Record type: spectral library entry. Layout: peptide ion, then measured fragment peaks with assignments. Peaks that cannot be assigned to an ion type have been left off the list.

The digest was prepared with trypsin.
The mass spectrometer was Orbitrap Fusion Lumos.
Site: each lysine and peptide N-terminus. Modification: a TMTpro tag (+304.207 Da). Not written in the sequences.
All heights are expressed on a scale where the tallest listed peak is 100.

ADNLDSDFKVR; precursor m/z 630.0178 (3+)
(175.12,100.0) <y1>
(274.19,10.1) <y2>
(305.21,34.0) <whole tag>
(348.26,9.9) <a1>
(376.25,24.8) <b1>
(427.28,93.4) <y4^2>
(491.28,32.4) <b2>
(528.31,91.7) <y6^2>
(605.32,36.0) <b3>
(699.38,41.9) <y9^2>
(756.91,11.3) <y10^2>
(782.44,34.5) <int SDFK>
(833.43,43.9) <b5>
(1035.50,31.2) <b7>
(1055.62,13.0) <y6>
(1153.63,12.2) <y7-NH3>
(1170.64,19.4) <y7>
(1512.80,18.7) <y10>
Confidence: very strong

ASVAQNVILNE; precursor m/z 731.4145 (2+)
(262.10,23.8) <y2>
(305.21,17.6) <whole tag>
(376.25,16.6) <b1>
(463.28,25.3) <b2>
(562.35,100.0) <b3>
(633.39,94.5) <b4>
(761.44,81.8) <b5>
(858.45,13.4) <b6-NH3>
(875.48,95.6) <b6>
(946.56,19.4) <a7>
(974.55,55.1) <b7>
(1087.64,23.1) <b8>
Confidence: very strong